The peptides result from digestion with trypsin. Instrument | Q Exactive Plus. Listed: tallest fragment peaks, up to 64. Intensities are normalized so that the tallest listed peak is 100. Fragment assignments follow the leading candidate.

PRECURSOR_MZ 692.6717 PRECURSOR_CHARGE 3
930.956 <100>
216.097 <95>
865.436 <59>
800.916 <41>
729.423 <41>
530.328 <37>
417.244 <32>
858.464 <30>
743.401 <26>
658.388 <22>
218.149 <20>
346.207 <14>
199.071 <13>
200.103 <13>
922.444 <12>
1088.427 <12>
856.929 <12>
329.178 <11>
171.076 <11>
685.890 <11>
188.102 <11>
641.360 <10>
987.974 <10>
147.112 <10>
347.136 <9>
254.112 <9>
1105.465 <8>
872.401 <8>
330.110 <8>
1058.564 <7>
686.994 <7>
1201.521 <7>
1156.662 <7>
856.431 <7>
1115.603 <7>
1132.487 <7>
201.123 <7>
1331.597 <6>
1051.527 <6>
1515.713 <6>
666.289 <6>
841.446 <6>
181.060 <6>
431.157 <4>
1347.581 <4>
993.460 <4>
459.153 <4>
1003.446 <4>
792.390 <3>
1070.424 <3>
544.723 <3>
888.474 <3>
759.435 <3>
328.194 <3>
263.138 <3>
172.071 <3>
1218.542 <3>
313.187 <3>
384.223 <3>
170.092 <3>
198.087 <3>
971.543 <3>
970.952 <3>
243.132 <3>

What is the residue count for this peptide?
It contains 19 residues.

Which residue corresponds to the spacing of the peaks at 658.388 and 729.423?
A residue mass of 71.037, that of alanine (A), matches the observed gap of 71.035.

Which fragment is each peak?
147.112 is y1 | 218.149 is y2 | 346.207 is y3 | 417.244 is y4 | 530.328 is y5 | 658.388 is y6 | 729.423 is y7 | 858.464 is y8 | 971.543 is y9 | 1115.603 is y11 | 685.890 is y13++ | 743.401 is y14++ | 800.916 is y15++ | 865.436 is y16++ | 930.956 is y17++ | 987.974 is y18++ | 216.097 is b2 | 347.136 is b3 | 1105.465 is b10 | 1218.542 is b11 | 1347.581 is b12 | 201.123 is y2-NH3 | 328.194 is y3-H2O | 329.178 is y3-NH3 | 641.360 is y6-NH3 | 841.446 is y8-NH3 | 856.431 is y16-H2O++ | 856.929 is y16-NH3++ | 922.444 is y17-NH3++ | 198.087 is b2-H2O | 199.071 is b2-NH3 | 330.110 is b3-NH3 | 459.153 is b4-NH3 | 1088.427 is b10-NH3 | 544.723 is b10-NH3++ | 1201.521 is b11-NH3 | 188.102 is a2 | 686.994 is precursor-NH3+++ | 200.103 is internal AQ | 243.132 is internal LE | 313.187 is internal AQL | 384.223 is internal AQLA

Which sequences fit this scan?
TNMEDDRVGSLEAQLAQAK (99%)

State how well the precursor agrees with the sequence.
That is an error of -1.0 ppm, since the calculated m/z is 692.6724.

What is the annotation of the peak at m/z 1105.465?
m/z 1105.465 = b10; the first 10 residues (TNMEDDRVGS), charge 1+.

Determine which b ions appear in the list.
b2, b3, b10, b11 and b12.

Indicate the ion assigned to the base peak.
What appears at m/z 930.956 is y17++, namely the last 17 residues (MEDDRVGSLEAQLAQAK), charge 2+.